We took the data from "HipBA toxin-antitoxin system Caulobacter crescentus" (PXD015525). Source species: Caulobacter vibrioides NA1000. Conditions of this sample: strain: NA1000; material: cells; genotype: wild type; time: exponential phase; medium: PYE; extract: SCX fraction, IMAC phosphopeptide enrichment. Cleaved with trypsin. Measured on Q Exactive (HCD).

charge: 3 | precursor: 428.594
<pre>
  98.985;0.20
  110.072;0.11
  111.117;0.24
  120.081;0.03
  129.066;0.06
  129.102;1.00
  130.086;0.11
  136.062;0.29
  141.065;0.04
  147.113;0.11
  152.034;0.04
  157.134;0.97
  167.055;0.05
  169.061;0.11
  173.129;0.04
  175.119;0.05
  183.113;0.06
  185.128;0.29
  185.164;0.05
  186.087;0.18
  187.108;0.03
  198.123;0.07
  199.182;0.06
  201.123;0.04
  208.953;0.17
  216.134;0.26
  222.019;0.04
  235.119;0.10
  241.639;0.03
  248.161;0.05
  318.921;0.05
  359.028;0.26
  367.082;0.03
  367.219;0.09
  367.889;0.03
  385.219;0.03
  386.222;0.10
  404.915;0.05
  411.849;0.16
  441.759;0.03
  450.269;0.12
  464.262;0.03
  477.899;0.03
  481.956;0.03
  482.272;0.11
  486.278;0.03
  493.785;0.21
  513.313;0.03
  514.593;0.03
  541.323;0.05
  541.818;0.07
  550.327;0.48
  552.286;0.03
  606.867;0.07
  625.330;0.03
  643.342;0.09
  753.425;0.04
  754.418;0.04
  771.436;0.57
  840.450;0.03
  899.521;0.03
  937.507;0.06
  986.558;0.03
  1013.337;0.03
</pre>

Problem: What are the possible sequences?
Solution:
1. ALLSKPERLEK (very strong)

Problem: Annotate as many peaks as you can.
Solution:
- 129.10: y1-H2O
- 130.09: y1-NH3
- 147.11: y1
- 157.13: a2
- 173.13: int LS-CO
- 183.11: int LS-H2O
- 185.13: b2
- 198.12: int SK-H2O
- 201.12: int LS
- 216.13: int SK
- 367.22: y9^3
- 386.22: y6^2
- 404.92: y10^3
- 441.76: y7-NH3^2
- 450.27: y7^2
- 493.79: y8^2
- 541.32: y9-H2O^2
- 541.82: y9-NH3^2
- 550.33: y9^2
- 606.87: y10^2
- 625.33: int PERLE
- 753.43: y6-H2O
- 771.44: y6
- 986.56: y8